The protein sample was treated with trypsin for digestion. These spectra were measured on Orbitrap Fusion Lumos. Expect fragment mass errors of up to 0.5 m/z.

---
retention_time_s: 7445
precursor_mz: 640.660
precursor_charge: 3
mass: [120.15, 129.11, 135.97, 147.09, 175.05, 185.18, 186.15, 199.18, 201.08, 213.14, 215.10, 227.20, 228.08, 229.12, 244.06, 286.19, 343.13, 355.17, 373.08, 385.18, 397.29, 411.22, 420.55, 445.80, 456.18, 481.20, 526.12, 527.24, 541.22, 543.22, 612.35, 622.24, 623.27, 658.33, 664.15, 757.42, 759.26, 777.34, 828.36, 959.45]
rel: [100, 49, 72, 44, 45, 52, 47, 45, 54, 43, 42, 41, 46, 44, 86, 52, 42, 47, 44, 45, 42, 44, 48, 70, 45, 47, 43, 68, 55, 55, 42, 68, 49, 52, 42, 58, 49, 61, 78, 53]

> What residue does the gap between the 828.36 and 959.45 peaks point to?
Here the gap is 131.09, a match for methionine (M) with its residue mass of 131.04.

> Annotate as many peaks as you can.
y1 +K at 147.09, y2 +P at 244.06, y3 +E at 373.08, y5 +GL at 543.22, y6 +D at 658.33, y7 +V at 757.42, y8 +A at 828.36, y9 +M at 959.45, b6 at 664.15, b7 +L at 777.34, b9^2+ +LA at 481.20, b7-H2O at 759.26

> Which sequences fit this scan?
C[Carbamidomethyl]LTAMSLLAMAVDGLEPK (confident)

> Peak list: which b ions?
b6, b7 and b9.

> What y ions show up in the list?
y1, y2, y3, y5, y6, y7, y8 and y9.

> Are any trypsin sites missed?
Zero missed sites.

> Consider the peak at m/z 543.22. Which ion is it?
m/z: 543.22 | Ion: y5 | Description: the last 5 residues (GLEPK), charge 1+